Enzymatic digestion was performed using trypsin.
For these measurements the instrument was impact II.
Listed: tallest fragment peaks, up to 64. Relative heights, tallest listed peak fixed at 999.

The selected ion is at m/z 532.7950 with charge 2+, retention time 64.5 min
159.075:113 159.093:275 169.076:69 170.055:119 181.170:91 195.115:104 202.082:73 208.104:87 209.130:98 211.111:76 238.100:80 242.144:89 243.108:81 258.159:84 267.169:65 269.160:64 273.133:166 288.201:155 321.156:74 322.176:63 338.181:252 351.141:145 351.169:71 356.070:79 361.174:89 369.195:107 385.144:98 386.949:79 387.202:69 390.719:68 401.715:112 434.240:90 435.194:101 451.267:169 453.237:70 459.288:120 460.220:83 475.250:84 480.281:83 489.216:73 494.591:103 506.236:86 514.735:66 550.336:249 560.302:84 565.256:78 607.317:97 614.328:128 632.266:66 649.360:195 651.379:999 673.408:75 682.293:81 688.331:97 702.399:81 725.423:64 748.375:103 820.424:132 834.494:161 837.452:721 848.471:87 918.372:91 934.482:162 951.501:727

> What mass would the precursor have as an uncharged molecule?
1063.575 Da = 2 × (m/z − 1.00728).

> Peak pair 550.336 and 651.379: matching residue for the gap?
gap=101.043; residue=threonine (T); residue mass=101.048

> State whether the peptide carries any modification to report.
No modifications to list.

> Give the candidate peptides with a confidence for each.
INWTVLYR
Estimated probability: 99%

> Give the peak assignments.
{"338.181": "y2", "451.267": "y3", "550.336": "y4", "651.379": "y5", "837.452": "y6", "951.501": "y7", "614.328": "b5", "321.156": "y2-NH3", "434.240": "y3-NH3", "820.424": "y6-NH3", "934.482": "y7-NH3", "387.202": "int WTV", "159.093": "imm(W)"}